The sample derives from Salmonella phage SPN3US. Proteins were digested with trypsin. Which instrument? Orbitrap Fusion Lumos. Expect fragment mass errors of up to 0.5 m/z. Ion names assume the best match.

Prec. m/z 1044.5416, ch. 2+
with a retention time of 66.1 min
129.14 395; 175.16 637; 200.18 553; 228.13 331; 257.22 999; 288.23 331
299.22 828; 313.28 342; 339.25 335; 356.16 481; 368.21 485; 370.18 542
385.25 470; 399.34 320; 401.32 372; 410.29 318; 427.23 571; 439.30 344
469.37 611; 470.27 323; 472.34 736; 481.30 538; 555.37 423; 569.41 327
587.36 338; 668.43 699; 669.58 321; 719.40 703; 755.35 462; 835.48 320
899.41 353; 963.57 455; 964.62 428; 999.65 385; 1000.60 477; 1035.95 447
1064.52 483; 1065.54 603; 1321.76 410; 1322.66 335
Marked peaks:
m/z 175.16: y1 +R
m/z 288.23: y2 +L
m/z 401.32: y3 +I
m/z 472.34: y4 +A
m/z 587.36: y5 +D
m/z 835.48: y7 +TM(+15.99)
m/z 963.57: y9 +GA
m/z 1064.52: y10 +T
m/z 1321.76: y12 +QE
m/z 299.22: b3 +VAQ
m/z 356.16: b4 +G
m/z 427.23: b5 +A
m/z 555.37: b6 +Q
m/z 668.43: b7 +L
m/z 339.25: b4-NH3
m/z 410.29: b5-NH3
m/z 1035.95: prec-H2O 2+
m/z 669.58: b7 isotope
m/z 1322.66: y12 isotope
Likeliest peptide: VAQGAQLVQETGATM(+15.99)DAILR, 99%
Elemental formula: C87H150N26O31S
Precursor error: +0.3 ppm
Share of listed intensity explained: 47%
Cleavages seen: 14 of 19
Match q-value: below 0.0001
Observed mass: 2087.069 Da
Order not shown by the fragments: V1-Q3, Q9-E10, G12-A13, T14-M15